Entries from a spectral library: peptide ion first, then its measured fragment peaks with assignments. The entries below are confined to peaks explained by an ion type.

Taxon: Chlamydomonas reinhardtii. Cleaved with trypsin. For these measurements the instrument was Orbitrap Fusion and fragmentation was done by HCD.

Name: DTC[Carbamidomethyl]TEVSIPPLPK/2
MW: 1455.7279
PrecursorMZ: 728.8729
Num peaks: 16
129.102 7 y1-H2O
133.043 14 immonium C(cam)
189.087 11 a2
217.081 9 b2
244.165 24 y2
308.196 13 internal-IPP
359.101 14 b3-H2O
454.301 8 y4
551.354 100 y5
607.204 10 b5
706.269 7 b6
751.471 25 y7
775.289 6 b7-H2O
850.538 21 y8
979.584 7 y9
1080.627 13 y10
Confidence: 0.99

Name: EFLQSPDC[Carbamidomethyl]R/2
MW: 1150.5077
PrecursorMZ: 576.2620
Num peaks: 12
120.081 14 immonium F
249.123 55 a2
259.107 15 b2-H2O
277.118 49 b2
335.149 83 y2
372.192 24 b3-H2O
547.229 55 y4
634.260 100 y5
744.311 15 y6-H2O
745.294 19 y6-NH3
762.321 61 y6
875.405 37 y7
Confidence: 0.99

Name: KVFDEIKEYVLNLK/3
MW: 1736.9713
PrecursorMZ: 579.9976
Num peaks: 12
129.102 100 y1-H2O
147.113 20 y1
392.144 21 internal-FDE
487.323 27 y4
574.321 66 parent-NH3^3
619.309 22 b5
732.393 22 b6
749.456 56 y6
755.911 59 y12^2
805.446 77 y13^2
878.500 49 y7
1006.594 21 y8
Confidence: 0.99

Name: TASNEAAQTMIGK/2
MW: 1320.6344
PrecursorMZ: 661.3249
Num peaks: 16
145.097 60 a2
173.092 50 b2
204.134 53 y2
301.150 19 internal-AQT
317.218 70 y3
331.124 22 internal-SNE
357.141 24 b4-NH3
503.210 25 b5
549.306 28 y5
677.363 25 y6
748.404 80 y7
819.439 100 y8
948.480 31 y9
1005.438 23 b10
1062.525 22 y10
1149.556 63 y11
Confidence: 0.99